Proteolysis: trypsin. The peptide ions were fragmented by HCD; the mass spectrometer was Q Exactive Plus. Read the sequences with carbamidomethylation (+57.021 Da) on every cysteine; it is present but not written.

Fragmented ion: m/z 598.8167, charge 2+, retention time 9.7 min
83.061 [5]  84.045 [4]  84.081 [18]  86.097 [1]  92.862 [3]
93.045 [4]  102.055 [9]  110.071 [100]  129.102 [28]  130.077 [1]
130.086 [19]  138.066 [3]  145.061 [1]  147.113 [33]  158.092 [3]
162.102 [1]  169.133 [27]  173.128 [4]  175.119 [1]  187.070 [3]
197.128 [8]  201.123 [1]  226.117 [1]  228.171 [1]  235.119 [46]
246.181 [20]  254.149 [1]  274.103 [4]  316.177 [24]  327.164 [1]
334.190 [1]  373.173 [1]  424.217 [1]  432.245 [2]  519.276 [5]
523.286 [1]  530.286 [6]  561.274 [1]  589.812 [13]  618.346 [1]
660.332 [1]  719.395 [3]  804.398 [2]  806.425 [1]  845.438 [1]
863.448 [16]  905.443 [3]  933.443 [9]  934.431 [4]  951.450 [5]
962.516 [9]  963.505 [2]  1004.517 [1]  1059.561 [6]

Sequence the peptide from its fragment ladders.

With m/z 598.8167 and charge 2+, the precursor has a neutral mass of 1195.619 Da.

y series (read from the C-terminus; start 19.018, water plus a proton):
y1 147.113: +128.095 = K
y2 246.181: +99.068 = V
y(n) 432.245: +186.064 = a gap, perhaps W, or A + D, or E + G
y(n) 519.276: +87.031 = S
y(n) 618.346: +99.070 = V
y(n) 719.395: +101.049 = T
y(n) 806.425: +87.030 = S
y(n) 863.448: +57.023 = G
y(n) 962.516: +99.068 = V
y(n) 1059.561: +97.045 = P
From the final y ion to the full peptide (MH+): 137.07 = H

The b ladder begins at 1.007 (a proton) and is read from the N-terminus:
b2 235.119: +234.112 = a gap, perhaps A + Y, or F + S, or H + P
b3 334.190: +99.071 = V
b(n) 951.450: +617.260 = a gap that this step does not resolve
From the last b ion to the whole peptide (MH+ - H2O): 227.17 = a gap, perhaps K + V

What the steps support is HPVGSTVS<186.064>VK; they leave the rest open.

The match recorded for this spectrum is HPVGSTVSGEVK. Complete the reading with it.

The gap of 186.064 is GE, calculated 186.064.
Calculated mass 1195.620 Da; observed 1195.619 Da.

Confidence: 99%
Annotation: y1+ 147.113; y2+ 246.181; y4+ 432.245; y5+ 519.276; y6+ 618.346; y7+ 719.395; y8+ 806.425; y9+ 863.448; y10+ 962.516; y11+ 1059.561; y11++ 530.286; b2+ 235.119; b3+ 334.190; b10+ 951.450; y1-H2O+ 129.102; y1-NH3+ 130.086; y2-H2O+ 228.171; y9-H2O+ 845.438; b3-H2O+ 316.177; b6-H2O+ 561.274; b9-H2O+ 804.398; b10-H2O+ 933.443; prec-H2O++ 589.812; GS internal 145.061; PV-CO internal 169.133; TV-CO internal 173.128; GE internal 187.070; PV internal 197.128; TV internal 201.123; PVG internal 254.149; SGE internal 274.103; VSGE internal 373.173; E-H2O immonium 84.045; K-NH3 immonium 84.081; E immonium 102.055; H immonium 110.071